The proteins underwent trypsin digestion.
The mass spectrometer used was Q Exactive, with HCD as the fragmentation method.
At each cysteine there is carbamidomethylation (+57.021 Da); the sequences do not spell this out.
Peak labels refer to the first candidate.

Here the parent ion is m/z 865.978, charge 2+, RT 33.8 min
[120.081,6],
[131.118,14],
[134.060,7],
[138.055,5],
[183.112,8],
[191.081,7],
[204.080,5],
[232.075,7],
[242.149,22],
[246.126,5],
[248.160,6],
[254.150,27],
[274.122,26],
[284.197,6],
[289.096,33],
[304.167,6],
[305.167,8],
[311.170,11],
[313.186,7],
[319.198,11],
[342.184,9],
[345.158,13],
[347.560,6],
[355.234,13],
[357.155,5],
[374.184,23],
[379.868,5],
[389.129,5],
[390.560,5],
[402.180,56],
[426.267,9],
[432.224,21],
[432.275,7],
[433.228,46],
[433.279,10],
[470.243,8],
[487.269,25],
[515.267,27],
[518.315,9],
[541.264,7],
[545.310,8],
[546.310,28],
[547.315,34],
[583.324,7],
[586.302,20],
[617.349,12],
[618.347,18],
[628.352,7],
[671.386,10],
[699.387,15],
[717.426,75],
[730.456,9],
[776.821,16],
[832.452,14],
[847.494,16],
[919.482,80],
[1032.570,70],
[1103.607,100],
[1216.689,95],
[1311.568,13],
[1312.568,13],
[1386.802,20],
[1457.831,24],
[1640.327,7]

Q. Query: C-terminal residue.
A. It is arginine (R).

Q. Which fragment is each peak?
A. 547.315 y5, 717.426 y7 +GL, 832.452 y8 +D, 919.482 y9 +S, 1032.570 y10 +I, 1103.607 y11 +A, 1216.689 y12 +L, 1386.802 y14 +GI, 1457.831 y15 +A, 274.122 b2 +IC, 345.158 b3 +A, 402.180 b4 +G, 515.267 b5 +I, 628.352 b6 +L, 699.387 b7 +A, 246.126 a2, 374.184 a4, 487.269 a5, 204.080 int(CA-CO), 232.075 int(CA), 242.149 int(AGI), 284.197 int(GIL), 289.096 int(CAG), 355.234 int(AGIL)

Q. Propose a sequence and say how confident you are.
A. ICAGILAISDGLLTTGR, 0.99

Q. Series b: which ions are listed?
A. b2, b3, b4, b5, b6 and b7.